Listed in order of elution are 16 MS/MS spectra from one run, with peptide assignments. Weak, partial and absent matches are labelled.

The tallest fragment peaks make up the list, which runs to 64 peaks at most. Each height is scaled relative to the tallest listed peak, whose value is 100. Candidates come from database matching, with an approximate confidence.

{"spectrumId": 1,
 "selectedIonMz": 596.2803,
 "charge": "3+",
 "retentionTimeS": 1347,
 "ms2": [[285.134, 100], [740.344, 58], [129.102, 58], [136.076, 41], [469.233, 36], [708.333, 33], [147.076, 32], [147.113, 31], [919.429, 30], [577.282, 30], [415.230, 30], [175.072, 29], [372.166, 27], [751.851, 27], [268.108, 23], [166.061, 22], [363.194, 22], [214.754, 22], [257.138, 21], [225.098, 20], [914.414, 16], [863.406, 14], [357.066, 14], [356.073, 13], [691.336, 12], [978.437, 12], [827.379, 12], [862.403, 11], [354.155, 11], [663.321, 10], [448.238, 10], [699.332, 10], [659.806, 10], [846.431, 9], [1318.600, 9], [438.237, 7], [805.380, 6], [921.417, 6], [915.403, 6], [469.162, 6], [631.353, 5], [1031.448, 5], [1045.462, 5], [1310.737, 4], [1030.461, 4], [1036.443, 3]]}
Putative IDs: {"FHSPPDKDEAEATSQK": "90%"}
Molecular formula: C76H115N21O29
Matched intensity: 42%
Backbone bonds with an ion: 7 of 15
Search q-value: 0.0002
Order not shown by the fragments: F1-H2, P5-K7, E9-A10, E11-Q15
Ion assignments: 285.134: b2, 129.102: y1-H2O, 708.333: y13^2, 147.113: y1, 372.166: b3, 751.851: y14^2, 257.138: a2, 863.406: y8, 978.437: y9, 354.155: b3-H2O, 663.321: y6, 699.332: y13-H2O^2, 659.806: y12^2, 1318.600: y12, 438.237: internal-PPDK, 1036.443: b9-NH3

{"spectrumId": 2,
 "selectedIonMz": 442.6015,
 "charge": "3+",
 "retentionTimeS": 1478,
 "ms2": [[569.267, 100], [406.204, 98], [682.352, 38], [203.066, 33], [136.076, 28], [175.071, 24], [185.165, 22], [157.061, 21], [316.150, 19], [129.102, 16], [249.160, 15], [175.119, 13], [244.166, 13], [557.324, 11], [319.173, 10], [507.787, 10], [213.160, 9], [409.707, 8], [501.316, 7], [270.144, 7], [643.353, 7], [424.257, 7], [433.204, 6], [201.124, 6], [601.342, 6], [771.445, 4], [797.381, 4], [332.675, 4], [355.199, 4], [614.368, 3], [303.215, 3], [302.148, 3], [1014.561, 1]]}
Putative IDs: {"VLVGSVKNPERK": "90%"}
Molecular formula: C58H104N18O17
Matched intensity: 15%
Backbone bonds with an ion: 5 of 11
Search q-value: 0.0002
Order not shown by the fragments: V1-L2, G4-V6, N8-E10, R11-K12
Ion assignments: 185.165: a2, 129.102: y1-H2O, 557.324: y10^2, 507.787: y9^2, 213.160: b2, 643.353: y5, 771.445: y6, 303.215: y2, 1014.561: y9
Likely interfering peptide: SDLYSSGR (2+, m/z 442.71): 175.119: y1, 203.066: b2, 316.150: b3, 319.173: y3, 406.204: y4, 569.267: y5, 682.352: y6, 797.381: y7

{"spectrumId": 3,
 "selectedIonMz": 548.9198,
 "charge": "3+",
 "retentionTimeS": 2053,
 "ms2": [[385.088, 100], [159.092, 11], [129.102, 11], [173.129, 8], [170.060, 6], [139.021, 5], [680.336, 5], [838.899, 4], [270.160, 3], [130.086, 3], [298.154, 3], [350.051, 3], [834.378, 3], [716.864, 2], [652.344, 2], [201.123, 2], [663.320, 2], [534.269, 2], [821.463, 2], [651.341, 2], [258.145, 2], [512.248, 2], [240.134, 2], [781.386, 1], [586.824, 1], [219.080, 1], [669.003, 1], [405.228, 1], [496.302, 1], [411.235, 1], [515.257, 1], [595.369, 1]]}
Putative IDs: {"EREPPAMGNEEVMR": "90%"}
Molecular formula: C66H109N21O24S2
Matched intensity: 8%
Backbone bonds with an ion: 6 of 13
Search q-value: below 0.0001
Order not shown by the fragments: E1-P4, P5-A6, G8-N9, V12-R14
Ion assignments: 680.336: b6, 834.378: y7, 652.344: a6, 663.320: y5, 534.269: y4, 512.248: b4, 405.228: y3

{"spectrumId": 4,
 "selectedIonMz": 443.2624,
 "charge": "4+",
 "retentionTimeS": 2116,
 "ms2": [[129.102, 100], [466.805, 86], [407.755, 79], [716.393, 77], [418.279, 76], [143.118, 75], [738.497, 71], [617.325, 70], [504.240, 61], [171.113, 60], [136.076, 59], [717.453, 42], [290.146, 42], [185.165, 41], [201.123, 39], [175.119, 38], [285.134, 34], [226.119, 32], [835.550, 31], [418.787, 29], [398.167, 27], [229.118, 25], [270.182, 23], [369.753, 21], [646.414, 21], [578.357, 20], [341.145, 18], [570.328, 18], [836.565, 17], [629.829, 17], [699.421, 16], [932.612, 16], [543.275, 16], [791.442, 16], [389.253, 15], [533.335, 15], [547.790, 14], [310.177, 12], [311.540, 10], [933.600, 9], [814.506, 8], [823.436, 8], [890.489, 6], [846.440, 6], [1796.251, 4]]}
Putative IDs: {"EVVPQDGIPPPKRPLK": "90%"}
Molecular formula: C81H136N22O22
Matched intensity: 35%
Backbone bonds with an ion: 4 of 15
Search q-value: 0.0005
Order not shown by the fragments: E1-V2, V3-I8, P11-K16
Ion assignments: 129.102: y1-H2O, 466.805: y8^2, 418.279: y7^2, 738.497: y6, 201.123: a2, 835.550: y7, 398.167: internal-PQDG, 229.118: b2, 369.753: y6^2, 341.145: internal-PQD, 932.612: y8, 310.177: b3-H2O, 311.540: y8^3

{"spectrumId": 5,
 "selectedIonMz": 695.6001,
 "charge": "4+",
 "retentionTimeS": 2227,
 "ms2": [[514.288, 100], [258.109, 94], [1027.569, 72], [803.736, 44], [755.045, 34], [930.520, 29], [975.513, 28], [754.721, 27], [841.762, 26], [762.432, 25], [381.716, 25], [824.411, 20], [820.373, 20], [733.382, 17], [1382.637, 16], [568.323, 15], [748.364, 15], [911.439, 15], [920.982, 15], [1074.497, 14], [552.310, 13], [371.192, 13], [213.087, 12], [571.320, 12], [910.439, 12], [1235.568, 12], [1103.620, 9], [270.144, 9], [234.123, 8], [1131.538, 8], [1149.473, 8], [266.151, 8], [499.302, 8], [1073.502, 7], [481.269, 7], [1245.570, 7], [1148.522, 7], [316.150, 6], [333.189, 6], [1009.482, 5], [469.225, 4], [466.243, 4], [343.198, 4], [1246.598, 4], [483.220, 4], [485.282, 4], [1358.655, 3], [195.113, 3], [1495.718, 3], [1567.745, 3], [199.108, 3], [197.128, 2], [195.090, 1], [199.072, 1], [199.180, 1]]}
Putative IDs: {"DAALFSGDDLKHAHHHPPAPPPAAGPR": "90%"}
Molecular formula: C124H183N39O35
Matched intensity: 54%
Backbone bonds with an ion: 8 of 26
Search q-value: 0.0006
Order not shown by the fragments: D1-A3, S6-H16, P18-A19, P22-R27
Ion assignments: 514.288: y11^2, 258.109: b3, 1027.569: y11, 803.736: y23^3, 930.520: y10, 754.721: y22^3, 762.432: y8, 381.716: y8^2, 568.323: y6, 371.192: b4, 266.151: internal-PPA, 333.189: y7^2, 1009.482: b19^2, 343.198: a4, 483.220: internal-HAHH, 195.113: internal-PP

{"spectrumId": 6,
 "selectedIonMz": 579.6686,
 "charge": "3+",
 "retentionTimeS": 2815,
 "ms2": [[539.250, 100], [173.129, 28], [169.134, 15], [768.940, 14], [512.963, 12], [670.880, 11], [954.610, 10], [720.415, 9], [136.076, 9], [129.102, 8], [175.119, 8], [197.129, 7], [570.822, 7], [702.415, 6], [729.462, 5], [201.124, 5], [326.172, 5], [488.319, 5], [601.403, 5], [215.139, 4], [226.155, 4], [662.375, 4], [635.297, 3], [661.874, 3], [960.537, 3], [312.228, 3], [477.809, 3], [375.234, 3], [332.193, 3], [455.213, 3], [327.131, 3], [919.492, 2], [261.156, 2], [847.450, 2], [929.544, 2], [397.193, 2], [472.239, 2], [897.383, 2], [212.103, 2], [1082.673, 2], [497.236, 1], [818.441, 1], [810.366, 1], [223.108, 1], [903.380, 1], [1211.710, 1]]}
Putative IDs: {"SLPVEEQPKQIIVTR": "99%"}
Molecular formula: C77H133N21O24
Matched intensity: 40%
Backbone bonds with an ion: 11 of 14
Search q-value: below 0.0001
Order not shown by the fragments: S1-L2, P8-K9, V13-T14
Ion assignments: 173.129: a2, 768.940: y13^2, 512.963: y13^3, 670.880: y11^2, 954.610: y8, 720.415: y12^2, 175.119: y1, 729.462: y6, 201.124: b2, 326.172: internal-PVE, 488.319: y4, 601.403: y5, 662.375: y11-H2O^2 isotope, 661.874: y11-H2O^2, 477.809: y8^2, 375.234: y3, 455.213: internal-PVEE, 1082.673: y9, 1211.710: y10
Likely interfering peptide: VVLIVGETGSGK (2+, m/z 579.84): 312.228: b3, 635.297: y7, 847.450: y9, 960.537: y10

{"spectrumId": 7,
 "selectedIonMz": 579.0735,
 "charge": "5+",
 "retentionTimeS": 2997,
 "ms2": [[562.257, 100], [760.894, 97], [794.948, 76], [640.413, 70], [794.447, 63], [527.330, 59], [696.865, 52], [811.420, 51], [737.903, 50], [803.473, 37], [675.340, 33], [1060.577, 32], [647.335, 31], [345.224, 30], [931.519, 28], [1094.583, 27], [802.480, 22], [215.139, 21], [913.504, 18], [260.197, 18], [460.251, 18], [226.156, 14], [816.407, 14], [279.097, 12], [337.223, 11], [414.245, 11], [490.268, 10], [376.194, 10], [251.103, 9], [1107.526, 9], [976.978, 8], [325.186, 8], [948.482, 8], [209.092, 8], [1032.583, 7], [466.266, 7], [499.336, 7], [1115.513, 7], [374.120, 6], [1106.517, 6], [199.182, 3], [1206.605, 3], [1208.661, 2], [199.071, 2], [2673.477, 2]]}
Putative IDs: {"YDEELEGERPHSFRLEQGGMADGLR": "60%"}
Ion assignments: 345.224: y3, 460.251: y4, 279.097: b2, 251.103: a2, 1115.513: b19^2, 1106.517: b19-H2O^2
Likely interfering peptide: RISGLIYEETRGVLK (3+, m/z 578.67): 260.197: y2, 414.245: b4, 527.330: b5, 640.413: b6, 802.480: y7, 803.473: b7, 931.519: y8, 1094.583: y9

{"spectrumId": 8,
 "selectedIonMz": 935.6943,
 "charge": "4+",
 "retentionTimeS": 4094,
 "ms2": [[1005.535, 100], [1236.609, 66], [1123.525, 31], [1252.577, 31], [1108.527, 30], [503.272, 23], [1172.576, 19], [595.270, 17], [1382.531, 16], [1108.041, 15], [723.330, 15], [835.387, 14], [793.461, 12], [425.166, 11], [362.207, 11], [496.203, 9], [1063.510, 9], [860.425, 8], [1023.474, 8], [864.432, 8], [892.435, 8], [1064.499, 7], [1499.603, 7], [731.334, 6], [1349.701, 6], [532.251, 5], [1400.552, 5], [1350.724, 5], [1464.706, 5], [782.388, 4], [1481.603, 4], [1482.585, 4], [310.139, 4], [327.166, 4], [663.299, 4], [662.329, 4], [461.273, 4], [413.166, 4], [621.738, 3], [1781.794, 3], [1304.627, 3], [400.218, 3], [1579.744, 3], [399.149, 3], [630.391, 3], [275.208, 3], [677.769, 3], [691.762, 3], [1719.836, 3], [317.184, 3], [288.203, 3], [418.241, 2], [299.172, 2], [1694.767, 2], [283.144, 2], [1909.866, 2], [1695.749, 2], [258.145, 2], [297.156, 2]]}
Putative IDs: {"GTSVMVTHYFLPPDDAVQSDDDSGTVPDYNQLKK": "90%"}
Molecular formula: C163H247N41O58S
Matched intensity: 62%
Backbone bonds with an ion: 12 of 33
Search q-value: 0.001
Order not shown by the fragments: G1-F10, P12-V17, S23-V26, P27-D28, N30-L32
Ion assignments: 1005.535: y8, 1236.609: b11, 1123.525: b10, 1252.577: y23^2, 503.272: y8^2, 595.270: internal-PPDDAV, 835.387: y23^3, 793.461: y6, 425.166: internal-PPDD, 496.203: internal-PPDDA, 1023.474: b19^2, 731.334: internal-PDYNQL, 1349.701: y12, 1464.706: y13, 310.139: internal-PPD, 327.166: b4-H2O, 1781.794: y16, 1579.744: y14, 399.149: internal-PDDA, 630.391: y5, 275.208: y2, 299.172: internal-AVQ, 1694.767: y15, 1909.866: y17, 258.145: internal-GTV

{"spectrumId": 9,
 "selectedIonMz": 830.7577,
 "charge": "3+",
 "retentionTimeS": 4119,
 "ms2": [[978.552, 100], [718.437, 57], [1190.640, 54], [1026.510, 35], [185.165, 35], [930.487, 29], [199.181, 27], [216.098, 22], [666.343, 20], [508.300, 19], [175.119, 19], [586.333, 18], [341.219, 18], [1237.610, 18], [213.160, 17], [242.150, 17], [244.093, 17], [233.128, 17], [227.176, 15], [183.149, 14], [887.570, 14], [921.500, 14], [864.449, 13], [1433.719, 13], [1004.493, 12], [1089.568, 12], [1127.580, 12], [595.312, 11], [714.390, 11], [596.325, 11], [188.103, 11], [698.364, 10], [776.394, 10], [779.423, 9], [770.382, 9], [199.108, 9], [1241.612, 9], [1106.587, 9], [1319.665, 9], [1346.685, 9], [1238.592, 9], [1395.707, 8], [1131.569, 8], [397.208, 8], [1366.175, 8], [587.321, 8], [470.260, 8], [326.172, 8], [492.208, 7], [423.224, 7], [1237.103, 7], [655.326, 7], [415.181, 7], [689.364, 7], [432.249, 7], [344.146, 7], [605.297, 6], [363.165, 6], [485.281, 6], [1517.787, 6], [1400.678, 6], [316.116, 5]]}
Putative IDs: {"NTFEFLKENNFQPYPLPHVR": "90%"}
Molecular formula: C117H168N30O31
Matched intensity: 26%
Backbone bonds with an ion: 7 of 19
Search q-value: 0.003
Order not shown by the fragments: N1-T2, F5-Q12, P13-Y14, P15-L16, P17-V19
Ion assignments: 978.552: y8, 718.437: y6, 216.098: b2, 508.300: y4, 175.119: y1, 188.103: a2, 492.208: b4, 363.165: b3

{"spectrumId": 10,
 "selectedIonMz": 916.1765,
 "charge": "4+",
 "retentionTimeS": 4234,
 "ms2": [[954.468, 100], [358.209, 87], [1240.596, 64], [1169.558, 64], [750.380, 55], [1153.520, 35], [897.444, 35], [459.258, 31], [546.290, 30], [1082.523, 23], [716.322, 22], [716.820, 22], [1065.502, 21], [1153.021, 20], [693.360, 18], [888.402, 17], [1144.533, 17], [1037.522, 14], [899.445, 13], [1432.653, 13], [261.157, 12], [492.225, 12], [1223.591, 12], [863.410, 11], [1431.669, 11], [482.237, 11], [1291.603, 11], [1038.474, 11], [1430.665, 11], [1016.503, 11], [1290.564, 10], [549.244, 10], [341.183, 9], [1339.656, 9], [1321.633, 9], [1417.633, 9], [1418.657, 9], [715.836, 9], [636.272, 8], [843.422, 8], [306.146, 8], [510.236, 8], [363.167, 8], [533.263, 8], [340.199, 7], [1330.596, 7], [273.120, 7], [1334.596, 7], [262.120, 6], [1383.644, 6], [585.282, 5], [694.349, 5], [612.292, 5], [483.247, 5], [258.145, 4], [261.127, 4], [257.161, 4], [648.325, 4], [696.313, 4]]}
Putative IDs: {"TFGGFGSSSFGEQKPAGTFSSGGGSVASQGFGFSTPNK": "90%"}
Molecular formula: C162H233N43O55
Matched intensity: 74%
Backbone bonds with an ion: 16 of 37
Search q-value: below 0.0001
Order not shown by the fragments: T1-G3, G6-K14, P15-S25, N37-K38
Ion assignments: 954.468: y9, 358.209: y3, 1240.596: y12, 1169.558: y11, 750.380: y7, 1153.520: b25-NH3^2, 897.444: y8, 459.258: y4, 546.290: y5, 1082.523: y10, 1065.502: y10-NH3, 1153.021: b25-H2O^2, 693.360: y6, 261.157: y2, 492.225: b5-H2O, 863.410: b18-H2O^2, 482.237: a5, 549.244: b6-H2O, 341.183: y3-NH3, 1339.656: y13, 1321.633: y13-H2O, 1417.633: b14, 636.272: b7-H2O, 306.146: b3, 510.236: b5, 363.167: b4, 533.263: y10-NH3^2, 340.199: y3-H2O, 273.120: internal-SQG, 262.120: internal-FGG, 585.282: y11^2, 612.292: y12-NH3^2, 258.145: internal-SVA, 257.161: internal-QK

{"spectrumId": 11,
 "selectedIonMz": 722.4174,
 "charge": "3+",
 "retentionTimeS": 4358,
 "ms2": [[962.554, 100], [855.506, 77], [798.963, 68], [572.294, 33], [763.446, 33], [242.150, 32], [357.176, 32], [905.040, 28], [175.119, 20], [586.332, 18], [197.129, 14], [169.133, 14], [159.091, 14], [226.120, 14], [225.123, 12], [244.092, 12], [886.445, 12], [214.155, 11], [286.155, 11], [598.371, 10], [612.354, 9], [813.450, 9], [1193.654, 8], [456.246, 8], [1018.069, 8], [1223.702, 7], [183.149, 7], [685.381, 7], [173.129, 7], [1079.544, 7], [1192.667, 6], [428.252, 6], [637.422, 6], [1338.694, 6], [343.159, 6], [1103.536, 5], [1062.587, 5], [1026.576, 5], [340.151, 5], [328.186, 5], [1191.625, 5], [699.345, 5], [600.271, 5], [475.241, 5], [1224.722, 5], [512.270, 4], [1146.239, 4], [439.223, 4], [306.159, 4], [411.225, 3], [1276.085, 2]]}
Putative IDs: {"LQDVLASNAGLTQSIPILRR": "90%"}
Molecular formula: C94H165N29O29
Matched intensity: 64%
Backbone bonds with an ion: 7 of 19
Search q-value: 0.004
Order not shown by the fragments: S7-R19
Ion assignments: 962.554: y18^2, 855.506: y16^2, 798.963: y15^2, 763.446: y14^2, 242.150: b2, 357.176: b3, 905.040: y17^2, 175.119: y1, 225.123: b2-NH3, 244.092: internal-QD, 214.155: a2, 456.246: b4, 1018.069: y19-NH3^2, 428.252: a4, 343.159: internal-QDV, 1026.576: y19^2, 340.151: b3-NH3, 328.186: internal-DVL, 439.223: b4-NH3

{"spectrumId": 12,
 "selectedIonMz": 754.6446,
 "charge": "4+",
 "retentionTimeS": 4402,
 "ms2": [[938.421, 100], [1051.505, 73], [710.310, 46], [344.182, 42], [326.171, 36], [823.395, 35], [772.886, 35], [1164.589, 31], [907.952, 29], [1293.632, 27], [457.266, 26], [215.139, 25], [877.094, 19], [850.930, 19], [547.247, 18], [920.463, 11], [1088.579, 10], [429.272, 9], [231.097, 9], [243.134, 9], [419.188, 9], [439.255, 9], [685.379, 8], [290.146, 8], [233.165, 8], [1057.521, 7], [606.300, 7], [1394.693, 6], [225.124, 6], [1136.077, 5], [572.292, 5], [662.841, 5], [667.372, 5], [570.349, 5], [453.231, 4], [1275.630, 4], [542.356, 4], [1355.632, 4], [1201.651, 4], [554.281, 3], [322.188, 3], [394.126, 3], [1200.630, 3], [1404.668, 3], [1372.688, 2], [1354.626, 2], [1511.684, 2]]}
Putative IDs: {"LSDSTLKETLLNGVGYLHEGLSPMERR": "90%"}
Molecular formula: C130H215N37O43S
Matched intensity: 19%
Backbone bonds with an ion: 8 of 26
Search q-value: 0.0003
Order not shown by the fragments: L1-K7, E8-L10, G13-V14, G15-Y16, H18-S22, P23-R27
Ion assignments: 772.886: y13^2, 1164.589: b22^2, 907.952: y16^2, 850.930: y15^2, 1088.579: b10, 606.300: y10^2, 1136.077: y20^2, 662.841: y11^2, 1201.651: b11
Likely interfering peptide: LTELLDLYQEDR (2+, m/z 754.39): 215.139: b2, 290.146: y2, 344.182: b3, 419.188: y3, 457.266: b4, 547.247: y4, 570.349: b5, 685.379: b6, 710.310: y5, 823.395: y6, 938.421: y7, 1051.505: y8, 1293.632: y10

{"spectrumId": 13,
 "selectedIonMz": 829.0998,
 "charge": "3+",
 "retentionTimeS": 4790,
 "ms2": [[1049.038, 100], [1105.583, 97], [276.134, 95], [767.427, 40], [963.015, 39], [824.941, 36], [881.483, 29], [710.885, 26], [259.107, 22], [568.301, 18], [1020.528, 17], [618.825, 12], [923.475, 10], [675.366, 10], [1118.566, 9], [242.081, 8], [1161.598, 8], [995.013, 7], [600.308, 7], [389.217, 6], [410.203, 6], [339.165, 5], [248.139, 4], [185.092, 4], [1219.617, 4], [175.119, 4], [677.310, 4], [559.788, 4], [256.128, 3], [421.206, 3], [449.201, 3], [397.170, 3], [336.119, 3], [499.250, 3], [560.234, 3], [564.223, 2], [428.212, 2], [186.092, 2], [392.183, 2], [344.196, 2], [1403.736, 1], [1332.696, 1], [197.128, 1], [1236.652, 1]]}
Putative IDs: {"FQIGDYLDIAITPPNRAPPSSGR": "99%"}
Molecular formula: C111H173N31O34
Matched intensity: 90%
Backbone bonds with an ion: 13 of 22
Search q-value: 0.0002
Order not shown by the fragments: F1-Q2, P13-A17, P18-G22
Ion assignments: 1049.038: y20^2, 1105.583: y21^2, 276.134: b2, 767.427: y15^2, 963.015: y18^2, 824.941: y16^2, 881.483: y17^2, 710.885: y14^2, 259.107: b2-NH3, 568.301: y11^2, 1020.528: y19^2, 618.825: y12^2, 923.475: y9-H2O, 675.366: y13^2, 600.308: y6, 389.217: b3, 410.203: internal-TPPN, 248.139: a2, 185.092: internal-PS, 1219.617: y12-NH3, 175.119: y1, 559.788: y11-NH3^2, 449.201: internal-IGDY, 336.119: internal-GDY, 392.183: internal-DYL, 1403.736: y14-NH3, 1236.652: y12

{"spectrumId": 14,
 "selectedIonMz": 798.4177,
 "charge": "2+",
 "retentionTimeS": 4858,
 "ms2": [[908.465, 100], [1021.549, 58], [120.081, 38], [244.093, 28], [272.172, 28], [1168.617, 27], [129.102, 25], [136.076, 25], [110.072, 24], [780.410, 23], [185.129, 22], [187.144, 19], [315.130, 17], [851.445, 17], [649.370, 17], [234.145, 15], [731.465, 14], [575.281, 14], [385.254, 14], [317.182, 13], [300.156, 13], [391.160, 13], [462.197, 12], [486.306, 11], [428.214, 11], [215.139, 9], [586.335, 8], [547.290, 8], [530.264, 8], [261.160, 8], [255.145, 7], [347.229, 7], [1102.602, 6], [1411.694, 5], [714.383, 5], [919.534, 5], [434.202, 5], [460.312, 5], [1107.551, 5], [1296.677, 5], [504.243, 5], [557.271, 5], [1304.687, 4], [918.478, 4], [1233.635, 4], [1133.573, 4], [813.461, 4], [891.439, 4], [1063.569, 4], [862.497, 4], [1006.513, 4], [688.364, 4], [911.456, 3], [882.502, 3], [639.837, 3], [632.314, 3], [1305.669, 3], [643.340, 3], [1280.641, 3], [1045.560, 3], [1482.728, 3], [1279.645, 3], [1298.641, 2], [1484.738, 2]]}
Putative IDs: {"IADQFLGAMYTLPR": "99%"}
Molecular formula: C73H114N18O20S
Matched intensity: 74%
Backbone bonds with an ion: 12 of 13
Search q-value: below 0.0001
Order not shown by the fragments: P13-R14
Ion assignments: 908.465: y8, 1021.549: y9, 120.081: imm F, 244.093: internal-DQ, 272.172: y2, 1168.617: y10, 136.076: imm Y, 780.410: y6, 185.129: b2, 187.144: internal-TL-CO, 315.130: internal-ADQ, 851.445: y7, 649.370: y5, 575.281: b5, 385.254: y3, 300.156: b3, 391.160: internal-DQF, 462.197: internal-ADQF, 486.306: y4, 428.214: b4, 215.139: internal-TL, 547.290: a5, 261.160: internal-FL, 255.145: y2-NH3, 1411.694: y12, 1296.677: y11, 504.243: internal-DQFL, 557.271: b5-H2O, 891.439: y8-NH3, 688.364: b6, 639.837: y11-H2O^2, 1280.641: y11-NH3 isotope, 1482.728: y13, 1279.645: y11-NH3

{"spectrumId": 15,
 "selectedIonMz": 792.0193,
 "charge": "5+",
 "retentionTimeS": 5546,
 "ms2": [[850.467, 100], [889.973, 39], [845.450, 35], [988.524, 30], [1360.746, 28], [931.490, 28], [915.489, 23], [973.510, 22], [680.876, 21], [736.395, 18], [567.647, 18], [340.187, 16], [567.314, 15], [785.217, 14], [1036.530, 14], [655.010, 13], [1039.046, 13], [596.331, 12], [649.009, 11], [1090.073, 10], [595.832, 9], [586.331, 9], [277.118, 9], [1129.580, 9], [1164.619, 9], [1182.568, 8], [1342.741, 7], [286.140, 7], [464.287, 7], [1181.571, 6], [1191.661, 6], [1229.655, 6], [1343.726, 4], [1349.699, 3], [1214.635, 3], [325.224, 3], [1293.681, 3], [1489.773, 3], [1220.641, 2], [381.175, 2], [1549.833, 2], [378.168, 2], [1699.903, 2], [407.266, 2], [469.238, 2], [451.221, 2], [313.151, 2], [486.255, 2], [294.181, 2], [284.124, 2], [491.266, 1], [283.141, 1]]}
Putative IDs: {"GLDISHISQRLESLSAATTFEPLEPVKDTDIQGFLK": "90%"}
Molecular formula: C176H283N45O58
Matched intensity: 70%
Backbone bonds with an ion: 14 of 35
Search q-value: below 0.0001
Order not shown by the fragments: G1-D3, I4-S5, H6-I7, S8-L14, S15-A17, F20-E21, P22-L23, P25-V26, D28-Q32, F34-K36
Ion assignments: 850.467: y15^2, 889.973: b17^2, 845.450: b16-H2O^2, 988.524: y17^2, 1360.746: y12, 931.490: b26^3, 680.876: y12^2, 736.395: b7, 567.647: y15^3 isotope, 340.187: internal-EPL, 567.314: y15^3, 1036.530: y9, 1039.046: y18^2, 277.118: internal-FE, 1164.619: y10, 1342.741: y12-H2O, 286.140: b3, 464.287: y4, 1343.726: y12-NH3, 325.224: internal-PVK, 1489.773: y13, 1549.833: b14, 378.168: internal-TFE, 407.266: y3, 486.255: b5

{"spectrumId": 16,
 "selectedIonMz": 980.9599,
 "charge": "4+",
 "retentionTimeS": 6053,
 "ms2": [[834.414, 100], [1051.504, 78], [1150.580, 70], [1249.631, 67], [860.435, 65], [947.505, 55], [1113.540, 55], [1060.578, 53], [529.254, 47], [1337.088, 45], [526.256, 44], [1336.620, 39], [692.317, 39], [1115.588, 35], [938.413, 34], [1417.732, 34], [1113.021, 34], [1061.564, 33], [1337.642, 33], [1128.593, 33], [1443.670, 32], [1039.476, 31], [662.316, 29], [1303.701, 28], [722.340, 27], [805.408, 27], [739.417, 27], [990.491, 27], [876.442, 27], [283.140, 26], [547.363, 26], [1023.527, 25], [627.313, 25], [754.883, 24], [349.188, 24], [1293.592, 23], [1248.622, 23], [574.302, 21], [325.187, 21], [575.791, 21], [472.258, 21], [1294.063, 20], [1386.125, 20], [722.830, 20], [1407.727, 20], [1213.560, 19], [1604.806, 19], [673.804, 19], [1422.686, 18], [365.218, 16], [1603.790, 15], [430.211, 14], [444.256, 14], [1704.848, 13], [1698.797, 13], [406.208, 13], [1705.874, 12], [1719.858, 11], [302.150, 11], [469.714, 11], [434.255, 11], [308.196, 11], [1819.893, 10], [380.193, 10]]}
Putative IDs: {"MEYFRPNIVVSGCEAFEEDTWDELLIGDVEMKR": "90%"}
Molecular formula: C173H262N42O56S3
Matched intensity: 42%
Backbone bonds with an ion: 14 of 32
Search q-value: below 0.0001
Order not shown by the fragments: M1-N7, S11-A15, D22-L24, G27-E30, M31-R33
Ion assignments: 834.414: y7, 1051.504: b8, 1150.580: b9, 1249.631: b10, 947.505: y8, 1060.578: y9, 526.256: b8^2, 1336.620: y23^2, 938.413: b7, 1417.732: y12, 1113.021: y18^2, 1039.476: y17^2, 325.187: internal-PNI, 575.791: b9^2, 1386.125: y24^2, 1604.806: y13 isotope, 1603.790: y13, 1704.848: y14, 469.714: b7^2, 434.255: y3, 1819.893: y15, 380.193: y6-H2O^2

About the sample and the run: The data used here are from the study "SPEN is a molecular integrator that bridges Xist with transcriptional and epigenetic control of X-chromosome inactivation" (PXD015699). Species: Mus musculus. Recorded for this sample: material: nuclear extract; extract: GFP-trap immunoprecipitate. Proteolytic enzyme: trypsin. The measurements used Q Exactive HF-X as the mass spectrometer and HCD for fragmentation.